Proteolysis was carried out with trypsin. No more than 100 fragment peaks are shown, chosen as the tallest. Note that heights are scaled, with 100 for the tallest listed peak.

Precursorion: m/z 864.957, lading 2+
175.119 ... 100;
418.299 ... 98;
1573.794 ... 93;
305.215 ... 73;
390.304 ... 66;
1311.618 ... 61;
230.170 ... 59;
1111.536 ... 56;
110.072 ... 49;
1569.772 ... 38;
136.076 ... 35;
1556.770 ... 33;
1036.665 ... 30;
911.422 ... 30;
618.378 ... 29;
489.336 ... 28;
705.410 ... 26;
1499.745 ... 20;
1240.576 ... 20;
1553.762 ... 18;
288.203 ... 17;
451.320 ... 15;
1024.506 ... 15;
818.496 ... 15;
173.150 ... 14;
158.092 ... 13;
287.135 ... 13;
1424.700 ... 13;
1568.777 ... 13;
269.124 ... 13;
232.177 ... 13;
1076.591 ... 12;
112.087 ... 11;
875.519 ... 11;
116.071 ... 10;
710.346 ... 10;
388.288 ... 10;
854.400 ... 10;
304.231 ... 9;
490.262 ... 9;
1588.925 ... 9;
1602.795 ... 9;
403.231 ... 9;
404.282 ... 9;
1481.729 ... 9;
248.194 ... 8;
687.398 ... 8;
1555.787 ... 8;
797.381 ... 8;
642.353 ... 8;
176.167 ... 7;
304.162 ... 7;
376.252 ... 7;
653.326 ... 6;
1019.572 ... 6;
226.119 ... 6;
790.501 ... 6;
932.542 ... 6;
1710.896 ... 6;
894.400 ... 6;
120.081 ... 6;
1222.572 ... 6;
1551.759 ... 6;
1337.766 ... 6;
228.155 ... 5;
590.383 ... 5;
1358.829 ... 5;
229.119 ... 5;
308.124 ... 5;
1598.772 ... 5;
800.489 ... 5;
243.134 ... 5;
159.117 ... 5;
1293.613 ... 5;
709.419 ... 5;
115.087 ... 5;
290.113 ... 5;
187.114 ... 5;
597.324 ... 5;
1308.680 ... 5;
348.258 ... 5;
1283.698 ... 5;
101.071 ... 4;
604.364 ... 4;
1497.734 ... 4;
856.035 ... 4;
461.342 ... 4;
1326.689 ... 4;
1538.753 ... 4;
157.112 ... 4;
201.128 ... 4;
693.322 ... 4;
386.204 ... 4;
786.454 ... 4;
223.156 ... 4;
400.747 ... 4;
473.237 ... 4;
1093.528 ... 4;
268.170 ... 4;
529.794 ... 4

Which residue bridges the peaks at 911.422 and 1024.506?
The observed gap, 113.084, agrees with the residue mass of leucine or isoleucine (L/I), 113.084.

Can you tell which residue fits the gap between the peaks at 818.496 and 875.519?
The gap is 57.023, which matches glycine (G), residue mass 57.021.

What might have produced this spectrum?
[TMTpro]-IAESLGGSGYSVER
Estimated confidence: 99%
Alternatives: none close

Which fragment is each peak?
175.119 (y1) | 304.162 (y2) | 403.231 (y3) | 490.262 (y4) | 653.326 (y5) | 710.346 (y6) | 797.381 (y7) | 854.400 (y8) | 911.422 (y9) | 1024.506 (y10) | 1111.536 (y11) | 1240.576 (y12) | 1311.618 (y13) | 418.299 (b1) | 489.336 (b2) | 618.378 (b3) | 705.410 (b4) | 818.496 (b5) | 875.519 (b6) | 932.542 (b7) | 1019.572 (b8) | 1076.591 (b9) | 1326.689 (b11) | 158.092 (y1-17) | 287.135 (y2-17) | 386.204 (y3-17) | 473.237 (y4-17) | 693.322 (y6-17) | 894.400 (y9-17) | 1093.528 (y11-18) | 1222.572 (y12-18) | 1293.613 (y13-18) | 687.398 (b4-18) | 800.489 (b5-18) | 1308.680 (b11-18) | 390.304 (a1) | 461.342 (a2) | 590.383 (a3) | 790.501 (a5) | 229.119 (int. VE) | 290.113 (int. SGY-18) | 308.124 (int. SGY) | 112.087 (R-17 immonium) | 136.076 (Y immonium) | 305.215 (tag ion)

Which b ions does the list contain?
b1, b2, b3, b4, b5, b6, b7, b8, b9 and b11.

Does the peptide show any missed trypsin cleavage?
None were missed.

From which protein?
Protein EFR3 homolog A (EFR3A, Q14156), residues 665 to 678.